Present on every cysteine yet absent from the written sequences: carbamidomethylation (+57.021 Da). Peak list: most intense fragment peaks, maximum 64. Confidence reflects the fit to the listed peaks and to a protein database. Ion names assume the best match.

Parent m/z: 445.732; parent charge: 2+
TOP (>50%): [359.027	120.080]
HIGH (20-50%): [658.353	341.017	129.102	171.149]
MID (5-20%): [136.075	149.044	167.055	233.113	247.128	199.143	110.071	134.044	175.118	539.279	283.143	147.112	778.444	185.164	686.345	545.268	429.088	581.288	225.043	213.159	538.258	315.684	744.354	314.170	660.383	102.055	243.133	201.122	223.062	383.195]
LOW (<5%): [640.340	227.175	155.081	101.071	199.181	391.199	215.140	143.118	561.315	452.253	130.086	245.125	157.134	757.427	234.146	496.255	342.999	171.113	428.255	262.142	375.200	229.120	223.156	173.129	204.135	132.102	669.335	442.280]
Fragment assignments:
- y_1, 134.044
- y_2, 233.113
- b_3, 391.199
- b_5, 545.268
- b_6, 658.353
- b_7, 757.427
- b_6-H2O, 640.340
- immonium F, 120.080
Peptide call: FKDPGLVD - 90%
Theoretical neutral mass: 889.4545 Da
Share of listed intensity explained: 22%
Cleavages seen: 4 of 7
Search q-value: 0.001
Protein's organism: Cricetulus griseus
Precursor neutral mass: 889.449 Da
Cleavage: one end was not made by the enzyme
Residues whose order the peaks leave open: F1-D3, P4-G5

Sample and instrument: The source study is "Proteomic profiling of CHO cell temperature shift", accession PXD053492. Sample species: Cricetulus griseus. The study asks how lowering culture temperature changes the proteome of a monoclonal antibody-producing CHO-K1 cell line. Shake-flask cultures were grown at 37 °C, and after 48 h some flasks were shifted to 31 °C while the others stayed at 37 °C. Cells were sampled for label-free LC-MS/MS proteomics. Cells were lysed in RIPA buffer with sonication, then digested with trypsin by semi-automated SP3. Peptides were separated by nano C18 reversed-phase LC with a 150 min gradient and analysed by Orbitrap DDA (top 20 HCD) in positive mode. The sample: strain: CHO-K1 (monoclonal antibody producing); material: cells; medium: SFM-II; treatment: temperature shift to 31 °C. Digested with trypsin. Mass spectrometer Orbitrap Eclipse, fragmentation HCD.